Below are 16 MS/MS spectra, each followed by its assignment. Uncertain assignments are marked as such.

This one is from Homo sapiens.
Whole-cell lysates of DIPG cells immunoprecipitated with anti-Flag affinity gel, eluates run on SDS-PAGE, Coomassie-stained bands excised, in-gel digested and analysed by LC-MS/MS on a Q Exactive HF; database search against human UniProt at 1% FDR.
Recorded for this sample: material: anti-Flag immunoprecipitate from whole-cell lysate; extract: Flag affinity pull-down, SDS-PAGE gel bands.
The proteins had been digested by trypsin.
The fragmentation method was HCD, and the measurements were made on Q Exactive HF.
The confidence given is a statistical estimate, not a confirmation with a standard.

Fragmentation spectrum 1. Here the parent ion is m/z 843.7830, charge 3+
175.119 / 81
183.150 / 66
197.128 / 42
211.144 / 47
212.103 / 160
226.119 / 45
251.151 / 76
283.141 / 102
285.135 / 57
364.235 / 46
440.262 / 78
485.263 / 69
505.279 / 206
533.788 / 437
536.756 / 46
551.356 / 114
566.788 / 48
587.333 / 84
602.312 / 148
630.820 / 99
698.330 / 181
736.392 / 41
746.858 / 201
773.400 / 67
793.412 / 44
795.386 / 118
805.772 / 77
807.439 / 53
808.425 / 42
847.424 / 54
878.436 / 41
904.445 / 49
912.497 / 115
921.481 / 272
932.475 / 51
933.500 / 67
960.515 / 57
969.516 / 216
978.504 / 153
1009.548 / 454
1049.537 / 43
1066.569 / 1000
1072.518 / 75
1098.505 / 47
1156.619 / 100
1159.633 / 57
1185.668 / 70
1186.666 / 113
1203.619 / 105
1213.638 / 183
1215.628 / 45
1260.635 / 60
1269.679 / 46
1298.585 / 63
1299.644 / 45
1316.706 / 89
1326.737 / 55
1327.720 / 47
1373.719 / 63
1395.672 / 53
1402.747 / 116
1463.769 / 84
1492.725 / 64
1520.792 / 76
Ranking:
- LHLSGIDANPNALFPPVE(+57.02)FPAPR | 90%
Protein: Fatty acid synthase (FASN, P49327)
Peak labels:
  175.119 y1
  197.128 internal PV
  212.103 internal NP
  251.151 b2
  283.141 internal ANP
  364.235 b3
  440.262 y4
  485.263 y8++
  533.788 y9++
  566.788 b11++
  587.333 y5
  602.312 b12++
  773.400 y6
  807.439 b8
  904.445 b9-NH3
  921.481 b9
  969.516 y8
  1049.537 y9-NH3
  1066.569 y9
  1203.619 b12
  1213.638 y10
  1316.706 b13
  1463.769 b14

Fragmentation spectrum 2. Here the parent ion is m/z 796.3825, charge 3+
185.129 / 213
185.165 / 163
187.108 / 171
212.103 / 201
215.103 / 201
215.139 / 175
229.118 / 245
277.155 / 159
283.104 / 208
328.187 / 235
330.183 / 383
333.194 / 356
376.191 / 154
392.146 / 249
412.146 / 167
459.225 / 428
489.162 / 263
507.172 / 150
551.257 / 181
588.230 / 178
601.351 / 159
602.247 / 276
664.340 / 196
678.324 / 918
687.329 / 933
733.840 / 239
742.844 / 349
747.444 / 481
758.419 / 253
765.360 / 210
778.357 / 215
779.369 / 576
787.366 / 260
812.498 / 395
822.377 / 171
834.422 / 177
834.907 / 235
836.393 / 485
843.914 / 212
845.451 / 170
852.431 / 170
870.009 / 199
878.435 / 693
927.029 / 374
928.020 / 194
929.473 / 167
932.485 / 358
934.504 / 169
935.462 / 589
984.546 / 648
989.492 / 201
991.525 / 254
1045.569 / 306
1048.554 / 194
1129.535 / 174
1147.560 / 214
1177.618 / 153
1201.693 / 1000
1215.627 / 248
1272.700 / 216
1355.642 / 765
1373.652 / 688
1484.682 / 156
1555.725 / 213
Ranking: unassigned

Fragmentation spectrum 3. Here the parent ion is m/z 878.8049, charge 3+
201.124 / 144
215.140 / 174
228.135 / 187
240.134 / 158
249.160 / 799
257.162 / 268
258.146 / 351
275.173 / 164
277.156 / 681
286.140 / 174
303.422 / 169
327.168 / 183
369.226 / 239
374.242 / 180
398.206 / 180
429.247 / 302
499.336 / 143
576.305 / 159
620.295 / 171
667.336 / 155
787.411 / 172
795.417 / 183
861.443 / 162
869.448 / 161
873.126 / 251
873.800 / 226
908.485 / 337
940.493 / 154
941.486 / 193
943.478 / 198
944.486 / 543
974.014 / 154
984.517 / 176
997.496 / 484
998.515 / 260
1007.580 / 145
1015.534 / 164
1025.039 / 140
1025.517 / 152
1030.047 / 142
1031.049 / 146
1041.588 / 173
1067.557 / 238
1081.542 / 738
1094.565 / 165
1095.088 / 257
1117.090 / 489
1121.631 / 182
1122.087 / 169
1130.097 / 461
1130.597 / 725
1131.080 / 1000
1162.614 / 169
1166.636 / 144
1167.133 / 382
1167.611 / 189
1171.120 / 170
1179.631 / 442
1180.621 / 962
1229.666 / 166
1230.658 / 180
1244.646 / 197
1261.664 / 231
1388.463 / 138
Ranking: unknown

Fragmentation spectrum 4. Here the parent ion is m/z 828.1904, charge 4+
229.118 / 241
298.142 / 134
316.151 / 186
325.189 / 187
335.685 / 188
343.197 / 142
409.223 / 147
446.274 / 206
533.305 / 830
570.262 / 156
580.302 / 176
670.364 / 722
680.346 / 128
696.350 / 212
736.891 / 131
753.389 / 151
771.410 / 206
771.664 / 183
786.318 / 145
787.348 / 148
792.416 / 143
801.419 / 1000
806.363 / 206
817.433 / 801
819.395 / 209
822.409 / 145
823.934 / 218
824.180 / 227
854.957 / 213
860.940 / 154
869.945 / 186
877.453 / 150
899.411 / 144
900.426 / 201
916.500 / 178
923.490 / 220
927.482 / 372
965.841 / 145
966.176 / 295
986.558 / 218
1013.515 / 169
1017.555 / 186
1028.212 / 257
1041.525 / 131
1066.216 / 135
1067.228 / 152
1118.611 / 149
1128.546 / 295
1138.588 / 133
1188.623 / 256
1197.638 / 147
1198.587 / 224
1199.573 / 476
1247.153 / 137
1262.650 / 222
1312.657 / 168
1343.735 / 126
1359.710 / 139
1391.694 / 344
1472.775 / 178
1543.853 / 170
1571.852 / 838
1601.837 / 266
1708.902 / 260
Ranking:
- LN(+0.98)SVQSSERPLFLVHPIEGSTTVFHSLASR | 95%
Protein: Fatty acid synthase (FASN, P49327)
Peak labels:
  229.118 b2
  298.142 b3-H2O
  316.151 b3
  335.685 y6++
  409.223 y7++
  446.274 y4
  533.305 y5
  580.302 y16+++
  670.364 y6
  680.346 b12++
  696.350 y13++
  736.891 b13++
  792.416 y15-H2O++
  801.419 y15++
  817.433 y7
  823.934 p-NH3++++
  824.180 p-NH3++++ isotope
  854.957 b15++
  860.940 y16-H2O++
  869.945 y16++
  916.500 y8
  965.841 y26+++
  966.176 y26+++ isotope
  1017.555 y9
  1066.216 y29+++
  1138.588 b21-NH3++
  1247.153 b23++
  1262.650 y12
  1391.694 y13
  1472.775 b13
  1543.853 a14
  1571.852 b14
  1601.837 y15
  1708.902 b15

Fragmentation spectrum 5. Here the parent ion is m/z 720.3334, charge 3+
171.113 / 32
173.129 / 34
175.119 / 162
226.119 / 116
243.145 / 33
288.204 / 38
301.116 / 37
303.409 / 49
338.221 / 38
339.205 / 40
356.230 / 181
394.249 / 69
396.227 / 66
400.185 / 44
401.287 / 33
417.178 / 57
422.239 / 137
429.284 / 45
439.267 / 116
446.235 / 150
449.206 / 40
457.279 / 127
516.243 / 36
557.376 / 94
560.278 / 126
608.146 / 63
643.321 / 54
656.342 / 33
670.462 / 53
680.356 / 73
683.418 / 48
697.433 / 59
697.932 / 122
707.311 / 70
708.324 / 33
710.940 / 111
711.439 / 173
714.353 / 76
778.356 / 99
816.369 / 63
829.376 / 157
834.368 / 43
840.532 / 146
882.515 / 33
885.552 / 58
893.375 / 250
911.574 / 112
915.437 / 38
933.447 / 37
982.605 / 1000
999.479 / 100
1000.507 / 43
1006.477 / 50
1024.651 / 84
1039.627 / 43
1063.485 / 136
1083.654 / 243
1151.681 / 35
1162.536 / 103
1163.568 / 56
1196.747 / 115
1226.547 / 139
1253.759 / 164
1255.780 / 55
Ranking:
- ETFGVNN(+0.98)AVYGIDAM(+15.99)NPSSR | 50%
- ETFGVN(+0.98)NAVYGIDAM(+15.99)NPSSR | 50%
Protein: Eukaryotic translation initiation factor 3 subunit J (EIF3J, O75822)
Peak labels under the best match:
  175.119 y1
  301.116 internal NN(+0.98)A
  400.185 internal VNN(+0.98)A
  417.178 b4-H2O
  446.235 y4
  449.206 internal N(+0.98)AVY
  516.243 b5-H2O
  560.278 y5
  643.321 y6-CH4SO
  707.311 y6
  714.353 y7-CH4SO
  778.356 y7
  829.376 y8-CH4SO
  834.368 b8
  893.375 y8
  915.437 b9-H2O
  933.447 b9
  1006.477 y9
  1063.485 y10
  1226.547 y11

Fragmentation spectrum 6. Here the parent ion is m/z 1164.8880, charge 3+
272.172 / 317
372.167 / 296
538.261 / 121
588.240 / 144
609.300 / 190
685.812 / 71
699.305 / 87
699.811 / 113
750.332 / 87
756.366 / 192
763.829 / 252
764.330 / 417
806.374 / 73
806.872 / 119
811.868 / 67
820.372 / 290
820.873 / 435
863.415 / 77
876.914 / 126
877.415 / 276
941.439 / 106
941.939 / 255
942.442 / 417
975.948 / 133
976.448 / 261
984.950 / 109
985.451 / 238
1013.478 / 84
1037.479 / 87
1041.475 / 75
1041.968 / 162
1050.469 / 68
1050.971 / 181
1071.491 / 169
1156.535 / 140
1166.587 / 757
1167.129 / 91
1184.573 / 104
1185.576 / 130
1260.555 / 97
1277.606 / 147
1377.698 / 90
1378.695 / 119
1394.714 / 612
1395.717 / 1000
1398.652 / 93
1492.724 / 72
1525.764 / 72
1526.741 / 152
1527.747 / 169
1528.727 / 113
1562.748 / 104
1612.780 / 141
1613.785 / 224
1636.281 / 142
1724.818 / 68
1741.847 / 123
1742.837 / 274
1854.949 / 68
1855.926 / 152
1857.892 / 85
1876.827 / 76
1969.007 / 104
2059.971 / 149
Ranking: no peptide assigned

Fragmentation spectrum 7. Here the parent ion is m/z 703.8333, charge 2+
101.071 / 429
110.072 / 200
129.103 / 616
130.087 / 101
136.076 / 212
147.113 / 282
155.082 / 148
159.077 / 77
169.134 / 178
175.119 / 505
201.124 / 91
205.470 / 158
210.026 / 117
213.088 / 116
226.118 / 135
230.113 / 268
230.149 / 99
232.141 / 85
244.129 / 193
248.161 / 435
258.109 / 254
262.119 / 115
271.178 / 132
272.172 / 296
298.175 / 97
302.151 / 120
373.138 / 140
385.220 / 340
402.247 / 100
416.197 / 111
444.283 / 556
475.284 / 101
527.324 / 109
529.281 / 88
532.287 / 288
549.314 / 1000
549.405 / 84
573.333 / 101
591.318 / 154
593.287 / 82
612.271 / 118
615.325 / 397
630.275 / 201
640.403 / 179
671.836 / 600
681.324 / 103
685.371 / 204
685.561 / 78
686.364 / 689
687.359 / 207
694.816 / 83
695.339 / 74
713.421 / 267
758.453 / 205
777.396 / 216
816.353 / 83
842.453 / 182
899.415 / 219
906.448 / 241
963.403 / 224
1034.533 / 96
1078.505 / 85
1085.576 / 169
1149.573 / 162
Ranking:
- (+57.02)-AEDKEWM(+15.99)PVTK | 60%
- AE(+57.02)DKEWM(+15.99)PVTK | 15%
Peak labels under the best match:
  101.071 a1
  129.103 y1-H2O
  130.087 y1-NH3
  147.113 y1
  230.113 a2
  230.149 y2-H2O
  248.161 y2
  258.109 b2
  298.175 internal PVT
  373.138 b3
  444.283 y4
  527.324 y5-CH4SO
  591.318 y5
  612.271 b5-H2O
  630.275 b5
  671.836 p-CH4SO++
  777.396 y6
  816.353 b6
  906.448 y7
  963.403 b7
  1034.533 y8
  1149.573 y9

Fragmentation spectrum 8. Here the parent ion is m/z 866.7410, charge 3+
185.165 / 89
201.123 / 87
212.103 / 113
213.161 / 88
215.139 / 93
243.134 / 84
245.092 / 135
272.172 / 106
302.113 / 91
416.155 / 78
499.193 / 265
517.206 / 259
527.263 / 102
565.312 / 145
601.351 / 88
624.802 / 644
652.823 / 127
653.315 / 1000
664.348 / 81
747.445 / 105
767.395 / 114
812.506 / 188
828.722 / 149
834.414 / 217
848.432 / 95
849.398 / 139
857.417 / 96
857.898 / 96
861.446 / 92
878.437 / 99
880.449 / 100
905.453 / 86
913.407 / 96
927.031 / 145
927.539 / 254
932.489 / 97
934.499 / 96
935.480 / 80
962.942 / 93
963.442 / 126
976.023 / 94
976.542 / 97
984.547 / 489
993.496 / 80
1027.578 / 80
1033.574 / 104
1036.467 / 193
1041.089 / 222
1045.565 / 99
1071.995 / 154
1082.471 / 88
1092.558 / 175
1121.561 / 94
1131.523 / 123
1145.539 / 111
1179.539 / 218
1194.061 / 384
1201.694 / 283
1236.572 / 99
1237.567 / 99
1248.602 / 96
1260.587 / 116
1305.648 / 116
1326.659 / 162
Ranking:
- GGPPFAFVE(+57.02)FEDPRDAEDAVYGR | 15%
- GGPPFAFVEFE(+57.02)DPRDAEDAVYGR | 15%
- GGPPFAFVEFED(+57.02)PRDAEDAVYGR | 5%
Peak labels under the best match:
  212.103 b3
  527.263 b6
  565.312 y5
  624.802 y11++
  828.722 y21+++
  913.407 y15++
  962.942 y16++
  963.442 y16++ isotope
  1036.467 y17++
  1071.995 y18++
  1145.539 y19++
  1194.061 y20++
  1248.602 y11

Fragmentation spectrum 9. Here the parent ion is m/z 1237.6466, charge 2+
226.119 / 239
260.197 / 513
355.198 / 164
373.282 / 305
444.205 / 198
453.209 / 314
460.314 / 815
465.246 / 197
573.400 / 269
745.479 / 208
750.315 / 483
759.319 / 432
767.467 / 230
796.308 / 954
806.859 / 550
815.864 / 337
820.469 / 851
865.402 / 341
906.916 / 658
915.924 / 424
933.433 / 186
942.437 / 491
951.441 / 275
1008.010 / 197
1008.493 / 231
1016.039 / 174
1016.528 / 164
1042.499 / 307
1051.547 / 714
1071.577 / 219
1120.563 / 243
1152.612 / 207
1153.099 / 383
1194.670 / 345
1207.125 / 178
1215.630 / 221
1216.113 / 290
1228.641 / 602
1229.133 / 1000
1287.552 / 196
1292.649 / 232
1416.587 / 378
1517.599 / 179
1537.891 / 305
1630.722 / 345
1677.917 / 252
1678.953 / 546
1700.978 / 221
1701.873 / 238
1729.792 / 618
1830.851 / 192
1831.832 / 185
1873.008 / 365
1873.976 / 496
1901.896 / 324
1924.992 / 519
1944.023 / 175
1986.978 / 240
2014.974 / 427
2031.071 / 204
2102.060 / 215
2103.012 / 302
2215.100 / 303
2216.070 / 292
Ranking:
- AVSDASAGDYGSAIETLVTAISLIK plus a sodium ion in place of a proton (+21.982 Da), site not determined | 90%
Protein: Cleavage and polyadenylation specificity factor subunit 6 (CPSF6, Q16630)
Peak labels:
  260.197 y2
  373.282 y3
  444.205 b5
  460.314 y4
  573.400 y5
  745.479 y7
  796.308 b9
  1016.039 y20++
  1051.547 y21++
  1228.641 p-H2O++
  1229.133 p-NH3++
  1287.552 b14
  1416.587 b15
  1630.722 b17
  1678.953 y16
  1729.792 b18
  1830.851 b19
  1873.008 y18
  1901.896 b20
  1944.023 y19
  1986.978 a21
  2014.974 b21
  2031.071 y20
  2102.060 y21
  2215.100 b23

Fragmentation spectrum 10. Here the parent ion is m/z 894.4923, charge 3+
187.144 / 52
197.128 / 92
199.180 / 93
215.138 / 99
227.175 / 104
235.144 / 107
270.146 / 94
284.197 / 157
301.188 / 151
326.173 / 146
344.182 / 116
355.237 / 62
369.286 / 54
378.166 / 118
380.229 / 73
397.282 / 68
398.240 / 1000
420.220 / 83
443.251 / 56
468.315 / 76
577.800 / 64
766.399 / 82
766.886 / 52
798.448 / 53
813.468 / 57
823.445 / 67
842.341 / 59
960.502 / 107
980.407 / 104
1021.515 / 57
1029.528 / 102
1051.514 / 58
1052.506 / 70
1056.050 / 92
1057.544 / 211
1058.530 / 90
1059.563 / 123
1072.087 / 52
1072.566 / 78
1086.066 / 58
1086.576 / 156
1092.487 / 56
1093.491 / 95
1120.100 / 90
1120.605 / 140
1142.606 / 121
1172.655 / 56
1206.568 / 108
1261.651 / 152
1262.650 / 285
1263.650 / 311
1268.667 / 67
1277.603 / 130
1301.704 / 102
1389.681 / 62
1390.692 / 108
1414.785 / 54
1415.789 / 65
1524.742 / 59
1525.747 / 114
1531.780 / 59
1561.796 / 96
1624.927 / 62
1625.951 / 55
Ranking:
- LTEVKDELEPLLELVEQGIIPPGK plus a sodium ion in place of a proton (+21.982 Da), site not determined | 90%
Protein: Something about silencing protein 10 (UTP3, Q9NQZ2)
Peak labels:
  187.144 a2
  197.128 b2-H2O
  215.138 b2
  284.197 internal GII
  301.188 y3
  326.173 b3-H2O
  344.182 b3
  380.229 y4-H2O
  398.240 y4
  443.251 b4
  577.800 b10++
  766.399 b13++
  1029.528 b18++
  1056.050 y19++
  1057.544 b9
  1086.066 b19++
  1120.100 y20++
  1120.605 y20++ isotope
  1142.606 b20++
  1301.704 y12
  1414.785 y13
  1415.789 y13 isotope
  1531.780 b13
  1624.927 y15

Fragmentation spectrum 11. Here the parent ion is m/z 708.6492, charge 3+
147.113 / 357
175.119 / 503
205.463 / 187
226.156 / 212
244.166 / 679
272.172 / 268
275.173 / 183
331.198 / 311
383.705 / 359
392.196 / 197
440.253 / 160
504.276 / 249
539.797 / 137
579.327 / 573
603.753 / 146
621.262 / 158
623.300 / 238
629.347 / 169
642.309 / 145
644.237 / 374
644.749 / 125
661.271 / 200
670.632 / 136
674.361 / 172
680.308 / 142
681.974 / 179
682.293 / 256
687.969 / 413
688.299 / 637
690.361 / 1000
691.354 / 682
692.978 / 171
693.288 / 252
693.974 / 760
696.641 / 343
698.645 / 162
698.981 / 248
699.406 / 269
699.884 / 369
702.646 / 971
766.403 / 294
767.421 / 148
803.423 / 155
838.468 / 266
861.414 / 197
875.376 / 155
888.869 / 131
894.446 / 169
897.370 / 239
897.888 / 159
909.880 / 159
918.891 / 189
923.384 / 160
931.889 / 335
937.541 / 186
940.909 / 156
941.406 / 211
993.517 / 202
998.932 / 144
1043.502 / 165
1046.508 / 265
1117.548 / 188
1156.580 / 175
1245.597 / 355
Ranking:
- GGSGSHNWGTVKDELTESPK with a calcium ion in place of two protons (+37.947 Da); the site is not settled | 40%
Peak labels:
  147.113 y1
  226.156 y2-H2O
  244.166 y2
  331.198 y3
  661.271 b13++
  670.632 y18+++
  674.361 y6
  702.646 p-H2O+++
  803.423 y7
  888.869 b17-NH3++
  897.370 b17++
  923.384 b10-H2O
  931.889 b18-H2O++

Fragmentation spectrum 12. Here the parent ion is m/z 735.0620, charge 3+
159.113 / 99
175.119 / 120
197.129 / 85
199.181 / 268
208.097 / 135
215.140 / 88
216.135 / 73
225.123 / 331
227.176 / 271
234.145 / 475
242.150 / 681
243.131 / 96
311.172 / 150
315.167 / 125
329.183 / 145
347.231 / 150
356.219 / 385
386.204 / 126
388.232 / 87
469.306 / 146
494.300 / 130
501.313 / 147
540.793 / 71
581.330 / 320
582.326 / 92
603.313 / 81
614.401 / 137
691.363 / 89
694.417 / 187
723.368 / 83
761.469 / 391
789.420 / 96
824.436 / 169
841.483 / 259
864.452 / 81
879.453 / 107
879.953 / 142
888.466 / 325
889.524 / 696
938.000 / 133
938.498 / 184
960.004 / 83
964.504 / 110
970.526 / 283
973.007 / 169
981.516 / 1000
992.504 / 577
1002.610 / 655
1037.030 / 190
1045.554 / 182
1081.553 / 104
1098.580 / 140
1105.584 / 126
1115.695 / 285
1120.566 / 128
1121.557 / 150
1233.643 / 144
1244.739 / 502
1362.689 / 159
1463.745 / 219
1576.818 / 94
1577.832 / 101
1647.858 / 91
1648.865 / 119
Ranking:
- LQSVQALTEIQEFISFISK and a sodium ion in place of a proton (+21.982 Da), position not fixed by the fragments | 90%
Protein: DNA-dependent protein kinase catalytic subunit (PRKDC, P78527)
Peak labels:
  197.129 internal LT-H2O
  215.140 internal LT
  216.135 y2-H2O
  225.123 b2-NH3
  234.145 y2
  242.150 b2
  311.172 b3-H2O
  315.167 internal QSV
  329.183 b3
  347.231 y3
  386.204 internal SVQA
  494.300 y4
  540.793 y9-H2O++
  581.330 y5
  694.417 y6
  723.368 y12-H2O++
  824.436 y14++
  841.483 b8
  879.453 y15-H2O++
  879.953 y15-NH3++
  888.466 y15++
  938.000 y16++
  938.498 y16++ isotope
  964.504 a9
  970.526 y8
  973.007 y17-NH3++
  981.516 y17++
  992.504 b9
  1037.030 y18-NH3++
  1045.554 y18++
  1081.553 y9-NH3
  1098.580 y9
  1105.584 b10
  1233.643 b11
  1362.689 b12
  1463.745 y12
  1576.818 y13
  1577.832 y13 isotope
  1647.858 y14
  1648.865 y14 isotope

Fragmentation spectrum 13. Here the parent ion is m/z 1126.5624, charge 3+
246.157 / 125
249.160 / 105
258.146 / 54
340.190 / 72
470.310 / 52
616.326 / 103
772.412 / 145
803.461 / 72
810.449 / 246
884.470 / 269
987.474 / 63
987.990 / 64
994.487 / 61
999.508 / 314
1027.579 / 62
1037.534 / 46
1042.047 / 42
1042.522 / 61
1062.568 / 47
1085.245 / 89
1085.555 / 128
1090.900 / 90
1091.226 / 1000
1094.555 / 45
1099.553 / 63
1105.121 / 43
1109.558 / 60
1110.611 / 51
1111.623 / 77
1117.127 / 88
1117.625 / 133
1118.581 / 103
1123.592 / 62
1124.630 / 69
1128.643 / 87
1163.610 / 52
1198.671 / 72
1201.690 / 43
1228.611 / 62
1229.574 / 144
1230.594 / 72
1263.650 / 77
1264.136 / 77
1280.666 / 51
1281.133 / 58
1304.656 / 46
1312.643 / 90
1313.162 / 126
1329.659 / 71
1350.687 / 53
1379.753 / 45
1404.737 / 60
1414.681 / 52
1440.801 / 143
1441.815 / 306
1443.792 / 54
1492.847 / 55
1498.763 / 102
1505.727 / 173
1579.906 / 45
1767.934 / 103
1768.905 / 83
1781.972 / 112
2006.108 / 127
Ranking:
- YLPELMAEKDSLDPSFTH(+57.02)AMQLLTAEIEK | 25%
- YLPELMAEKDSLDPSFTHAM(+57.02)QLLTAEIEK | 10%
Peak labels under the best match:
  249.160 a2
  258.146 y2-H2O
  616.326 b5
  803.461 y7
  994.487 y17++
  1027.579 y9-NH3
  1042.047 y18-H2O++
  1042.522 y18-NH3++
  1085.555 y19-H2O++
  1094.555 y19++
  1505.727 b13

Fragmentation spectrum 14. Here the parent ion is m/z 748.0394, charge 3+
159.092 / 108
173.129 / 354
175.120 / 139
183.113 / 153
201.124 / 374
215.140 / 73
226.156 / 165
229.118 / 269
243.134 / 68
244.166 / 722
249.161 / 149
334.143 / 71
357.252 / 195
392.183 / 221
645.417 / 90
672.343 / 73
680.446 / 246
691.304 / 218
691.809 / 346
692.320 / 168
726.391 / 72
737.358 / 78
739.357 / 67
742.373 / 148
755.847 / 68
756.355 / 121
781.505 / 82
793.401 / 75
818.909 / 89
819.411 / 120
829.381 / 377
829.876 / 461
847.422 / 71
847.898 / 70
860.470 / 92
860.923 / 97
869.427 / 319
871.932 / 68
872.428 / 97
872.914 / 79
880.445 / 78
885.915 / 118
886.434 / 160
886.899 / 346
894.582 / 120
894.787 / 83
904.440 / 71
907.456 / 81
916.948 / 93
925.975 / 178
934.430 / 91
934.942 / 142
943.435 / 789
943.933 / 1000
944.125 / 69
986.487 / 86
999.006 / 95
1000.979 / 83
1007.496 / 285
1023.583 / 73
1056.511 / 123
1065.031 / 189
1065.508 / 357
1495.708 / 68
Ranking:
- LDYITYLSIFDQLFDIPK + a calcium ion in place of two protons (+37.947 Da) (site open) | 40%
Peak labels:
  201.124 a2
  226.156 y2-H2O
  229.118 b2
  244.166 y2
  357.252 y3
  392.183 b3
  737.358 y12++
  742.373 p-NH3+++
  818.909 y13++
  819.411 y13++ isotope
  860.923 y14-NH3++
  869.427 y14++
  916.948 y15-H2O++
  925.975 y15++
  1007.496 y16++
  1056.511 y17-NH3++
  1065.031 y17++

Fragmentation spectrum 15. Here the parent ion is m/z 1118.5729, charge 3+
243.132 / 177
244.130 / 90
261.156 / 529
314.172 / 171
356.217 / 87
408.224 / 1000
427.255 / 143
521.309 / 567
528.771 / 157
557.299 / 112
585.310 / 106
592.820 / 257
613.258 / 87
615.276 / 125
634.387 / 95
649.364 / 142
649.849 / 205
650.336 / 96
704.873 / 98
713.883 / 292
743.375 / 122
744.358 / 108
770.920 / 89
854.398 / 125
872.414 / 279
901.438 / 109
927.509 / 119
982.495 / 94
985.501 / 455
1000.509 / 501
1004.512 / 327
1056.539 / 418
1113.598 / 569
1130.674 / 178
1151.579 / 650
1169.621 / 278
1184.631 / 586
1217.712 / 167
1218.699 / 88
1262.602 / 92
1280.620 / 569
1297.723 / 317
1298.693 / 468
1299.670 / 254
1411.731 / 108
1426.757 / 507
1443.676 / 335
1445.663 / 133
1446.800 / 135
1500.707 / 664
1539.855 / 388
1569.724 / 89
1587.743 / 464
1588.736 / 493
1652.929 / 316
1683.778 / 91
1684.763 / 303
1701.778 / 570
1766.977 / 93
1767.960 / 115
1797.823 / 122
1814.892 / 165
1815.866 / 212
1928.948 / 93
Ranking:
- KPPTFGDASVIALELLNSGYEFD(-18.01)EGSIIFNK | 45%
- KPPTFGDASVIALELLNSGYEFDEGS(-18.01)IIFNK | 20%
- KPPTFGDASVIALELLNSGYEFDE(-18.01)GSIIFNK | 20%
Protein: ATP synthase F(1) complex subunit gamma, mitochondrial (ATP5F1C, P36542)
Peak labels under the best match:
  243.132 internal LE
  244.130 y2-NH3
  261.156 y2
  314.172 internal ALE
  356.217 internal LEL
  408.224 y3
  427.255 internal IALE
  521.309 y4
  557.299 b11++
  592.820 b12++
  615.276 internal PPTFGD
  634.387 y5
  649.364 b13++
  704.873 b14-H2O++
  713.883 b14++
  743.375 b7
  901.438 b9
  927.509 b18++
  982.495 b10-H2O
  1000.509 b10
  1004.512 y9
  1113.598 b11
  1151.579 y10
  1184.631 b12
  1262.602 y11-H2O
  1280.620 y11
  1297.723 b13
  1426.757 b14
  1443.676 y12
  1500.707 y13
  1539.855 b15
  1569.724 y14-H2O
  1587.743 y14
  1588.736 y14 isotope
  1652.929 b16
  1683.778 y15-H2O
  1684.763 y15-NH3
  1701.778 y15
  1766.977 b17
  1797.823 y16-NH3

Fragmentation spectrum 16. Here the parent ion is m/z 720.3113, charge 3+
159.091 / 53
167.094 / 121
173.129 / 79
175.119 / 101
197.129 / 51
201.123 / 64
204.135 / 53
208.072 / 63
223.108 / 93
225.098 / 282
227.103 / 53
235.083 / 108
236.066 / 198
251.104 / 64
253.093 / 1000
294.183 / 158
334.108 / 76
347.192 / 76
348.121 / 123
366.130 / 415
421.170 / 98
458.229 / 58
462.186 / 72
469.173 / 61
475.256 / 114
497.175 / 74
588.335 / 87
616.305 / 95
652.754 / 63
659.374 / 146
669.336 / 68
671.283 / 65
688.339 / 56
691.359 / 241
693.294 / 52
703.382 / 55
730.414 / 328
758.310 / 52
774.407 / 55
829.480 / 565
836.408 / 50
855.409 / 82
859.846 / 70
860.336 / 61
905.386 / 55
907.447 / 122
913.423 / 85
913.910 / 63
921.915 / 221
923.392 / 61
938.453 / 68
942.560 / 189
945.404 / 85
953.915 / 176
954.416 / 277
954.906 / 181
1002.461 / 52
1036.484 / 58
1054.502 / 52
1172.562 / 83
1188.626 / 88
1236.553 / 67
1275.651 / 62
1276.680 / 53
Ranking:
- DHPESYH(+57.02)SFM(+15.99)WNNFFK | 50%
- DHPE(+57.02)SYHSFM(+15.99)WNNFFK | 25%
Peak labels under the best match:
  159.091 immonium W
  225.098 a2
  235.083 b2-H2O
  253.093 b2
  294.183 y2
  462.186 b7++
  652.754 b10++
  669.336 y5
  671.283 internal PESYH(+57.02)
  758.310 internal PESYH(+57.02)S
  855.409 y6
  905.386 y13++
  921.915 y14-CH4SO++
  938.453 y7-CH4SO
  945.404 y14-NH3++
  953.915 y14++
  954.416 y14++ isotope
  1002.461 y7
  1236.553 y9